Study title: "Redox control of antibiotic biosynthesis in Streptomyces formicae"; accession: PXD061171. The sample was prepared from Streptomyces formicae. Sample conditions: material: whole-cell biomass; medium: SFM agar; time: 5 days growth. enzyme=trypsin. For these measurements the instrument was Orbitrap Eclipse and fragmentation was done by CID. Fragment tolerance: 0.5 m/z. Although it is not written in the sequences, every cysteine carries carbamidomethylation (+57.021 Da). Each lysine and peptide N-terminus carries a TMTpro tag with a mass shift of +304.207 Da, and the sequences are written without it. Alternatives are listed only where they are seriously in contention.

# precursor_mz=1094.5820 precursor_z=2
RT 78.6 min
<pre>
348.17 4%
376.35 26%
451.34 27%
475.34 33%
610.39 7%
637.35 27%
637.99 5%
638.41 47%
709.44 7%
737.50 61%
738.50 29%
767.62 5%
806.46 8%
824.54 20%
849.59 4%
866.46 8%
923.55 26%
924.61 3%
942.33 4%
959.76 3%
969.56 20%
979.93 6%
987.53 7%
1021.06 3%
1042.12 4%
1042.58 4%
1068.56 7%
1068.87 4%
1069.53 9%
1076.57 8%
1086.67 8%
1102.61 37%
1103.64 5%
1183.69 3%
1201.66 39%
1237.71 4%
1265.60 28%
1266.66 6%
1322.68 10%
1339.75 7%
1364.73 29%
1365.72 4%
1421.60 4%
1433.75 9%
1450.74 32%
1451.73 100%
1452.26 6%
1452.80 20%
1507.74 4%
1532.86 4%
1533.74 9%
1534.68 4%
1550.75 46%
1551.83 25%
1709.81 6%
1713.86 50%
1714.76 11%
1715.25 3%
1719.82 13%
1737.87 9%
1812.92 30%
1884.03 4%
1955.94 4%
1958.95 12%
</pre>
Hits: {"AVYVSYDYGQTWK": "secure, 99%"}
Molecular formula: C91[13C]14H152N18[15N]4O28
Theoretical neutral mass: 2187.1498 Da
Error: -0.1 ppm
Matched intensity: 89%
Cleavages seen: 12 of 12
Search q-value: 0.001
From protein: Peptidase S8/S53 domain-containing protein (KY5_5080, A0A291QEW0)
Taxon: Streptomyces formicae
Cleavage: one end was not made by the enzyme
Marked peaks: 348.17: a1, 376.35: b1, 451.34: y1, 475.34: b2, 610.39: a3, 637.35: y2, 638.41: b3, 709.44: a4, 737.50: b4, 738.50: y3, 806.46: b5-H2O, 824.54: b5, 849.59: y4-NH3, 866.46: y4, 923.55: y5, 924.61: y5 13C, 969.56: b6-H2O, 987.53: b6, 1068.56: y6-H2O, 1069.53: y6-NH3, 1086.67: y6, 1102.61: b7, 1103.64: b7 13C, 1183.69: y7-H2O, 1201.66: y7, 1237.71: a8, 1265.60: b8, 1266.66: b8 13C, 1322.68: b9, 1364.73: y8, 1365.72: y8 13C, 1433.75: b10-NH3 or y9-H2O, 1450.74: b10, 1451.73: y9, 1532.86: y10-H2O, 1533.74: b11-H2O or y10-NH3, 1550.75: y10, 1551.83: b11, 1709.81: a12, 1713.86: y11, 1714.76: y11 13C, 1719.82: b12-H2O, 1737.87: b12, 1812.92: y12